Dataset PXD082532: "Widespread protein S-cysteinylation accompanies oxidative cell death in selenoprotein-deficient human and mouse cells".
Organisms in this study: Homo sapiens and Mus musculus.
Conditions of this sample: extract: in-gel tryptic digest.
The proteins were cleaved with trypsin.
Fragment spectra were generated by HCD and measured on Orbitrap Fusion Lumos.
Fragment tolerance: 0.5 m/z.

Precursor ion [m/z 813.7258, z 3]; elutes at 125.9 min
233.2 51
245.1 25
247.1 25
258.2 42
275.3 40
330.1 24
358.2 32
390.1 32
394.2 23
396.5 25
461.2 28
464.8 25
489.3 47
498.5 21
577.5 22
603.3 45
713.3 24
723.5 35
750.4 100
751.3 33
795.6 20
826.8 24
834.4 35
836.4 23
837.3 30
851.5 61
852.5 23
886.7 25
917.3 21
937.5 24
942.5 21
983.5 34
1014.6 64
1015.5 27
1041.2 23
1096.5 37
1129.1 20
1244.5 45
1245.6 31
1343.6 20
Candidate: FLPMLM[Oxidation]SFLVDDYTFNVDQK
Confidence in the match: toss-up, 60%
Competing matches: FLPM[Oxidation]LMSFLVDDYTFNVDQK - toss-up, 40%
From protein: Negative elongation factor B (NELFB, Q8WX92) | Position in protein: 373-392 | Species: Homo sapiens
Fragment assignments, taking the likeliest candidate: a2+ (233.2), y4++ or b4++ (245.1), y2-NH3+ (258.2), y2+ (275.3), b3+ (358.2), y3+ (390.1), y4+ or b4+ (489.3), y5+ (603.3), b12++ (713.3), y6+ (750.4), y6+ isotope (751.3), y7-NH3+ (834.4), b7+ (836.4), y7+ (851.5), y7+ isotope (852.5), b8+ (983.5), y8+ (1014.6), y8+ isotope (1015.5), b9+ (1096.5), y10+ (1244.5), y10+ isotope (1245.6), y11+ (1343.6)